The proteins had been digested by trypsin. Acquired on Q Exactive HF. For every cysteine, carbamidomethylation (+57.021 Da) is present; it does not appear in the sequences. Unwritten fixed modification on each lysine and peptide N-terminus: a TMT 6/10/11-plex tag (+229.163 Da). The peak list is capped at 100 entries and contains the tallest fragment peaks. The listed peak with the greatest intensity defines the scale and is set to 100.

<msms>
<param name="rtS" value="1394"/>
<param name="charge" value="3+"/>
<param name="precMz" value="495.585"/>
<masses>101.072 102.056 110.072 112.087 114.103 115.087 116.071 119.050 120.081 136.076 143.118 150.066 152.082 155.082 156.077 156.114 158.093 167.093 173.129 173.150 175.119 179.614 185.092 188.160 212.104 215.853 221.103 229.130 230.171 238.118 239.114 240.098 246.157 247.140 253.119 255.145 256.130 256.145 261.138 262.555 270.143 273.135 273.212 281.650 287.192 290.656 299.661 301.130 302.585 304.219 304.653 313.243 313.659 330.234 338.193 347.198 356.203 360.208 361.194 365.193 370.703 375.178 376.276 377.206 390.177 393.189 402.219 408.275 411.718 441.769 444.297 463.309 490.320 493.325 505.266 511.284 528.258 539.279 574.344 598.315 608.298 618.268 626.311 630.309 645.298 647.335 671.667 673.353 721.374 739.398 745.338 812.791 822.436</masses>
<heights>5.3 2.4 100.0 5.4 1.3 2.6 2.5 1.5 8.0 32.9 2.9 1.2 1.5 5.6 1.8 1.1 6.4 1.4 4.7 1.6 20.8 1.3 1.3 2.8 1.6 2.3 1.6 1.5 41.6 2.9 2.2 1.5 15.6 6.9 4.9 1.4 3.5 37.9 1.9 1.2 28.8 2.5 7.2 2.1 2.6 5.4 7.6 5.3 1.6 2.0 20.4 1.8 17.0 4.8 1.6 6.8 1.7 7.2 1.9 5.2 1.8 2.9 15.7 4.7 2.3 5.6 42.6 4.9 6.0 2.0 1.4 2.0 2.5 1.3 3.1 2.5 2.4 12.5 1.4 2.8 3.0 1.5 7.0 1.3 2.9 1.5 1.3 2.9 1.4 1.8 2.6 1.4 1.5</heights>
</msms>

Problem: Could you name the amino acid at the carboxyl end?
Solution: It is alanine (A).

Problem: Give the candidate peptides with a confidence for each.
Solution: GDHSLTPGTHYA
Confidence: 99%

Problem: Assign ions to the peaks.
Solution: imm. H at 110.072; b2 at 402.219; cleaved tag at 230.171; imm. Y at 136.076; b3(2+) at 270.143; b4-H2O(2+) at 304.653; b4(2+) at 313.659; b3 at 539.279; b4 at 626.311; b6-H2O(2+) at 411.718; internal PG at 155.082; internal PGTH at 393.189; internal HY at 301.130; y2 at 253.119; internal TPG at 256.130; b4-H2O at 608.298; y6 at 645.298; internal TPG-H2O at 238.118; a4 at 598.315; b1 at 287.192; internal HY-CO at 273.135; a3 at 511.284; y3 at 390.177; internal TH at 239.114; b3-H2O(2+) at 261.138; b5-H2O(2+) at 361.194; b5 at 739.398; internal TH-H2O at 221.103; b6-H2O at 822.436

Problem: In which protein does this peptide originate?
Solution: Calcium release-activated calcium channel protein 1 (Orai1, Q8BWG9), residues 293 to 304.

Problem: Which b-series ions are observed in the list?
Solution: b1, b2, b3, b4 and b5.

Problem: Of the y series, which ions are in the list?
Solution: y2, y3 and y6.